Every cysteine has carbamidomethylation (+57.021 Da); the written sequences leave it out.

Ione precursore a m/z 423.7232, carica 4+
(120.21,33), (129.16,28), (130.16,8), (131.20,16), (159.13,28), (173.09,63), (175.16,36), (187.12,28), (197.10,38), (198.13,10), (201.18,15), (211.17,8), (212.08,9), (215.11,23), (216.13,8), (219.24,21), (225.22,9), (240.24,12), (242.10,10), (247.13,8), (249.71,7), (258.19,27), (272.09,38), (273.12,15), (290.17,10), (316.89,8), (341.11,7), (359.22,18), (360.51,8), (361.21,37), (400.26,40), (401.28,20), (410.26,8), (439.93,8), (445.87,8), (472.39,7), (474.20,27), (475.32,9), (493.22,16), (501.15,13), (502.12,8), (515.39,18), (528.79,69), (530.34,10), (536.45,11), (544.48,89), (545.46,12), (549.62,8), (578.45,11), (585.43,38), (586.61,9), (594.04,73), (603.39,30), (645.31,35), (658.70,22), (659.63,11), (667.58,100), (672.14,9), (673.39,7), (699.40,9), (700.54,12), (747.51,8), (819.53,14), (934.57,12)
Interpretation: TGTVFVSVRDDDKPR
ID confidence: confident, 99%
Interpreted peaks: 667.58: y11++ | 544.48: y9++ | 594.04: y10++ | 400.26: y3 | 272.09: y2 | 175.16: y1 | 120.21: imm(F) | 159.13: b2 | 258.19: y4++ | 515.39: y4 | 359.22: b4 | 242.10: b3-H2O | 341.11: b4-H2O

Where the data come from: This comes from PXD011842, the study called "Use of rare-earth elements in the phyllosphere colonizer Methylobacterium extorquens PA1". Organism(s): Methylorubrum extorquens PA1. The sample: strain: PA1; material: bacterial cells. The digesting enzyme was trypsin. Fragmentation by HCD; spectra measured on Orbitrap Fusion. Fragment tolerance: 0.5 m/z.